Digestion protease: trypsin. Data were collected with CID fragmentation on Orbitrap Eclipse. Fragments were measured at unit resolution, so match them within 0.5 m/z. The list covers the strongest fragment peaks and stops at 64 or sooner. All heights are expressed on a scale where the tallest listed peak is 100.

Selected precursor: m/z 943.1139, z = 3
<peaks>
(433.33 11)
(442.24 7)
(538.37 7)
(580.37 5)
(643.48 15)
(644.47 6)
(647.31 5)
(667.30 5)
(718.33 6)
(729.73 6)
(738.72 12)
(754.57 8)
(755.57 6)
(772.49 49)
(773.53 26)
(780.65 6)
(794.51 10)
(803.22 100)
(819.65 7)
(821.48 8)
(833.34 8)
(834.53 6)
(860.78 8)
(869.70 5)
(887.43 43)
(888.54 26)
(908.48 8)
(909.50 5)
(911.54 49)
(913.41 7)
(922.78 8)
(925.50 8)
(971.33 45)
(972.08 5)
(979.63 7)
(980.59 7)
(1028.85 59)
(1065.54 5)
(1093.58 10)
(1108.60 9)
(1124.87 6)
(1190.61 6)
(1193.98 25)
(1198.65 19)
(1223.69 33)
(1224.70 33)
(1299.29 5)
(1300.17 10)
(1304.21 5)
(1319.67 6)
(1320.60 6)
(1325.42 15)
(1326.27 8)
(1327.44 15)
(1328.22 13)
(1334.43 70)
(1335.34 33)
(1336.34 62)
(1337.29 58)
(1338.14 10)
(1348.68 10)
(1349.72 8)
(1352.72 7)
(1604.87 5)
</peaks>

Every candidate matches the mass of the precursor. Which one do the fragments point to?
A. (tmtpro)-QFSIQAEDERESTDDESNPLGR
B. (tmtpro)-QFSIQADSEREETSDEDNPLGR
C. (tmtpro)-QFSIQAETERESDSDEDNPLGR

A.

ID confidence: 99%
Peak identities: 433.33 [b1] | 442.24 [y4] | 538.37 [y5-18] | 580.37 [b2] | 643.48 [y6] | 644.47 [y6 isotope] | 667.30 [b3] | 738.72 [y13^2+] | 772.49 [y7] | 773.53 [y7 isotope] | 780.65 [b4] | 803.22 [y14^2+] | 819.65 [b11^2+] | 887.43 [y8] | 888.54 [y8 isotope] | 908.48 [b5] | 909.50 [b5 isotope] | 913.41 [b13^2+] | 971.33 [b14^2+] | 979.63 [b6] | 1028.85 [b15^2+] | 1108.60 [b7] | 1190.61 [y11] | 1193.98 [b18^2+] | 1223.69 [b8] | 1319.67 [y12] | 1320.60 [y12 isotope] | 1327.44 [b21^2+] | 1352.72 [b9] | 1604.87 [y14]